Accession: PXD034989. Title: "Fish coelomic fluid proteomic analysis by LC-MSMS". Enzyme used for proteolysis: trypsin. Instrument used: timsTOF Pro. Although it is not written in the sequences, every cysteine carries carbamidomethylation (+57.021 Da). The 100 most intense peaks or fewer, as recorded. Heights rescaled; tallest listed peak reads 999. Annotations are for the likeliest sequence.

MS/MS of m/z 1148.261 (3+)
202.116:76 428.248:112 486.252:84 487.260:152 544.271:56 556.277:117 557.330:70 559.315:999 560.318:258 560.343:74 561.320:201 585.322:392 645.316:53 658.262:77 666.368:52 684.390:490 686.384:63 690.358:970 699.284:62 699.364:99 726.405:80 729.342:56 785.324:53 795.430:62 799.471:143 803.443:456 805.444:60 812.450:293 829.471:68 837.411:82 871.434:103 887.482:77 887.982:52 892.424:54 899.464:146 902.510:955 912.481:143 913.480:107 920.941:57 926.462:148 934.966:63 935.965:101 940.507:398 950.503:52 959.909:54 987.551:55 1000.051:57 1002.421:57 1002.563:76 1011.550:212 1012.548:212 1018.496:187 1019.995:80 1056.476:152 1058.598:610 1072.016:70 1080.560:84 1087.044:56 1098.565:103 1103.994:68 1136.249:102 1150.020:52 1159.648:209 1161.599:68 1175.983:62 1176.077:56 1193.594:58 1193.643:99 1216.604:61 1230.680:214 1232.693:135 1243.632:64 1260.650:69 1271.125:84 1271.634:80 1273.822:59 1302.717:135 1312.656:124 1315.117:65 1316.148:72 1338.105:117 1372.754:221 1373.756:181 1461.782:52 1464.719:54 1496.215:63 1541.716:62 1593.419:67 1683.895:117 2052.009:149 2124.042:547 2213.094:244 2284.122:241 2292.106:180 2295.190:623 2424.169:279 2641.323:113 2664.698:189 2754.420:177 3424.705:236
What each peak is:
559.32: y5
690.36: y6
803.44: y7
902.51: y8
1058.60: y10
1159.65: y11
1230.68: y12
1372.75: y14
887.48: y19++
1216.60: y25++
1316.15: y27++
486.25: b5
585.32: b6
684.39: b7
812.45: b8
940.51: b9
1011.55: b10
1098.57: b11
2213.09: b23
2284.12: b24
1243.63: y26-NH3++
795.43: b8-NH3
1080.56: b11-H2O
1193.64: b12-H2O
2124.04: b22-H2O
2424.17: b26-H2O
557.33: a6
560.32: y5 isotope
887.98: y19++ isotope
1012.55: b10 isotope
1373.76: y14 isotope
Candidates: {"VAVSEVVQQASLDVDEAGATTAAATGVVLMPLSSR": 0.99}
Modifications: none
Elemental formula: C146H248N40O53S
Theoretical neutral mass: 3441.7661 Da
Intensity explained: 57%
Observed mass: 3441.761 Da